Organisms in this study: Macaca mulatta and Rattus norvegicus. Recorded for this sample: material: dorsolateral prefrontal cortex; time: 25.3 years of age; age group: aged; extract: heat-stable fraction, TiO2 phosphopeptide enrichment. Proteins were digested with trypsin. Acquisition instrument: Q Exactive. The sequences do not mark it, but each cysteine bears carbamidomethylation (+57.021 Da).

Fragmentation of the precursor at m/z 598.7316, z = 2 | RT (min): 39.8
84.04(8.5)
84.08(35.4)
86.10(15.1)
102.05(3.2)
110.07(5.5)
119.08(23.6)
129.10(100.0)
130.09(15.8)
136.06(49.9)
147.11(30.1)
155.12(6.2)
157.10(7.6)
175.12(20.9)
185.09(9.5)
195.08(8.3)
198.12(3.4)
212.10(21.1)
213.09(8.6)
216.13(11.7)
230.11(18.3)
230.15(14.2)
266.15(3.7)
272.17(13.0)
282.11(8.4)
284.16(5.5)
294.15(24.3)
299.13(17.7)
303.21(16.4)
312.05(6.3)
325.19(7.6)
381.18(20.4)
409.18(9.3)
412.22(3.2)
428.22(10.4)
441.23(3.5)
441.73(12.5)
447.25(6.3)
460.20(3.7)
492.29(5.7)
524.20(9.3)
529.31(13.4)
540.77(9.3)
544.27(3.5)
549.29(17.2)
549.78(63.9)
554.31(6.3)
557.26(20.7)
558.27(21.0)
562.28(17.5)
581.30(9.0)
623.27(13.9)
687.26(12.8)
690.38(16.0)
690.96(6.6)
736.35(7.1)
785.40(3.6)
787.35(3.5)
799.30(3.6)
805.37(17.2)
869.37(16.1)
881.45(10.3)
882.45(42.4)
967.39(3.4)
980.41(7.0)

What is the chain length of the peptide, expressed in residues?
A total of 9 residues.

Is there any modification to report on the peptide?
Yes, modified as follows: phosphorylation on S3 and oxidation on M8.

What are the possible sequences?
TQS(+79.97)IYDDM(+15.99)K
Probability: 0.99
Close rivals: none

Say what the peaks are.
immonium Q-NH3 at 84.04; immonium K-NH3 at 84.08; immonium L/I at 86.10; y1-H2O at 129.10; y1-NH3 at 130.09; y1 at 147.11; b2-H2O at 212.10; b2-NH3 at 213.09; b2 at 230.11; y2-CH4SO at 230.15; y2 at 294.15; b3-H3PO4 at 299.13; y3 at 409.18; b4-H3PO4 at 412.22; y4-CH4SO at 460.20; y4 at 524.20; y5-CH4SO at 623.27; y5 at 687.26; y6-CH4SO at 736.35; y7-H3PO4 at 869.37

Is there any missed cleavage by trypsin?
Zero.

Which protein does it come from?
Amino acid transporter (SLC1A2, F6QBZ7, Macaca mulatta), residues 519 to 527 (other genes whose proteins hold it: 1).